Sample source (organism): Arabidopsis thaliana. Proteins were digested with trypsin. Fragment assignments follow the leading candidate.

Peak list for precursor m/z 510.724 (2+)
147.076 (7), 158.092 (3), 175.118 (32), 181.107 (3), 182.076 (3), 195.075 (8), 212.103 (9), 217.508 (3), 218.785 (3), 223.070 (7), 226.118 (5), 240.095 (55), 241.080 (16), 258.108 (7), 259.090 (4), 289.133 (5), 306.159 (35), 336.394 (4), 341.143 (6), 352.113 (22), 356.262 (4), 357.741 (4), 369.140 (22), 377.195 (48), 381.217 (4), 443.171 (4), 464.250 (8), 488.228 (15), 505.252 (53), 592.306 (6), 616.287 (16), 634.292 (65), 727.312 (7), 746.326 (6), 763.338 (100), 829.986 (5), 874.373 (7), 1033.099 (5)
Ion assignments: y1 (175.118); y2 (306.159); y3 (377.195); y4 (505.252); y5 (634.292); y6 (763.338); b2 (258.108); y1-NH3 (158.092); y2-NH3 (289.133); y4-NH3 (488.228); y5-H2O (616.287); y7-NH3 (874.373); b2-H2O (240.095); b2-NH3 (241.080); b3-H2O (369.140); EE internal (259.090)
Suggested sequence: EQEEQAMR (99%)
Formula: C39H65N13O17S | Theoretical neutral mass: 1019.4342 Da | Share of listed intensity explained: 78% | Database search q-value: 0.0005 | Source protein: (thale cress) hypothetical protein (At3g52220, A0A384L4L6) | Organism: Arabidopsis thaliana | Neutral mass: 1019.433 Da